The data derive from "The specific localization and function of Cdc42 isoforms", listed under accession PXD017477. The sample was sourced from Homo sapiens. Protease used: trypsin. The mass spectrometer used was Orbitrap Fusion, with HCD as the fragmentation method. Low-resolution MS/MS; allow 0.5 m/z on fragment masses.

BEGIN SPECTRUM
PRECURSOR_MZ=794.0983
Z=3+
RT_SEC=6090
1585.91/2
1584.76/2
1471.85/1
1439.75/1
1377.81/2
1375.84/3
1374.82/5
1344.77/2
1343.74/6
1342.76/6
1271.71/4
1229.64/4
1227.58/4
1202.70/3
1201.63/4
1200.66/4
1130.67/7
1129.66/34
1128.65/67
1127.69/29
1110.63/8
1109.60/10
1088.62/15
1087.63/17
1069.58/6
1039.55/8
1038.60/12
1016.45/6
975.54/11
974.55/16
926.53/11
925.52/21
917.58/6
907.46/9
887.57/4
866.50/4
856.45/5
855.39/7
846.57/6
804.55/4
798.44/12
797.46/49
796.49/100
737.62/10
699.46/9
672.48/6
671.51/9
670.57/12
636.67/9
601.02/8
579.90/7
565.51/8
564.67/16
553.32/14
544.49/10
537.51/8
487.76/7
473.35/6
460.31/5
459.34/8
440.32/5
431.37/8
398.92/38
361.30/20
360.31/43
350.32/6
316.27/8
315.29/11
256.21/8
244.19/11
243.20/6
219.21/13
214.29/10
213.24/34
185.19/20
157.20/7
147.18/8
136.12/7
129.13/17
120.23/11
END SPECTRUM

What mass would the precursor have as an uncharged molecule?
2379.273 Da, which is the difference m/z − 1.00728 multiplied by 3.

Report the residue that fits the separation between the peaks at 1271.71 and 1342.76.
Subtraction gives 71.05, which matches the residue mass of alanine (A) (71.04).

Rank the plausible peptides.
GLKNVFDEAILAALEPPETQPK
Match probability: 99%
Close rivals: none in contention

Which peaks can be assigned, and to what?
120.23 → F immonium
129.13 → y1-18
147.18 → y1
244.19 → y2
350.32 → y6^2
398.92 → y7^2
473.35 → y4
487.76 → b9^2
544.49 → b10^2
601.02 → b11^2
636.67 → b12^2
699.46 → y6
737.62 → y20^3
796.49 → y7
797.46 → y7+i
907.46 → y8-18
925.52 → y8
926.53 → y8+i
974.55 → b9
975.54 → b9+i
1038.60 → y9
1039.55 → y9+i
1087.63 → b10
1088.62 → b10+i
1109.60 → y10
1110.63 → y10+i
1200.66 → b11
1271.71 → b12
1342.76 → b13
1584.76 → b15
1585.91 → b15+i